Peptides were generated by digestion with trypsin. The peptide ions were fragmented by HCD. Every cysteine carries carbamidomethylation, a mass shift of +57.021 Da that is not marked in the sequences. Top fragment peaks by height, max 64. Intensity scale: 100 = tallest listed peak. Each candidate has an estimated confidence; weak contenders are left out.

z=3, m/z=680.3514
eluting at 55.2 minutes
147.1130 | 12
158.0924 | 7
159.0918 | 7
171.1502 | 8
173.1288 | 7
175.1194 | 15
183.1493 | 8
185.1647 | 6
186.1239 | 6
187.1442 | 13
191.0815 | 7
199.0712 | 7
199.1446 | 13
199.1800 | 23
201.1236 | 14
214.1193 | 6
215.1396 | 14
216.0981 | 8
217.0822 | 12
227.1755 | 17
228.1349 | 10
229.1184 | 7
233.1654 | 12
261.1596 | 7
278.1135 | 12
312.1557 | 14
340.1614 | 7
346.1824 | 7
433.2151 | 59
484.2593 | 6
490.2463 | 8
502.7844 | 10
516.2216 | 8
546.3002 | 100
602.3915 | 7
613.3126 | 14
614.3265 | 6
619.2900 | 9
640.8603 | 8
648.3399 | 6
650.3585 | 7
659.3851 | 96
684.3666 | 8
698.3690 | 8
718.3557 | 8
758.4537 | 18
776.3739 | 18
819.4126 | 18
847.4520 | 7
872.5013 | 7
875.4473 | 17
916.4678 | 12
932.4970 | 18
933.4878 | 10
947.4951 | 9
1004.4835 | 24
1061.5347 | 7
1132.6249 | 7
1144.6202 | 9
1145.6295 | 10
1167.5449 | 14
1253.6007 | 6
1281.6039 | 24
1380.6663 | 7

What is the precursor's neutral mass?
Applying (m/z − 1.00728) × 3 yields 2038.032 Da.

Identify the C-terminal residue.
R = arginine.

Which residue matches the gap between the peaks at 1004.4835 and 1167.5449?
Here the gap is 163.0614, a match for tyrosine (Y) with its residue mass of 163.0633.

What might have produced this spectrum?
LFNTHYVEYNVLLSNGR (almost certain)

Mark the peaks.
546.3002	y5
659.3851	y6
433.2151	y4
1004.4835	b8
1281.6039	b10
199.1800	int(LL-CO)
758.4537	y7
776.3739	b6
875.4473	b7
227.1755	int(LL)
175.1194	y1
201.1236	int(LS)
613.3126	b5
1167.5449	b9
278.1135	int(YN)
233.1654	a2
516.2216	int(NTHY)
216.0981	int(NT)
872.5013	y8
1380.6663	b11
261.1596	b2
346.1824	y3
158.0924	y1-NH3
229.1184	int(VE)
173.1288	int(LS-CO)
847.4520	a7
214.1193	int(NV)
186.1239	int(NV-CO)
1253.6007	a10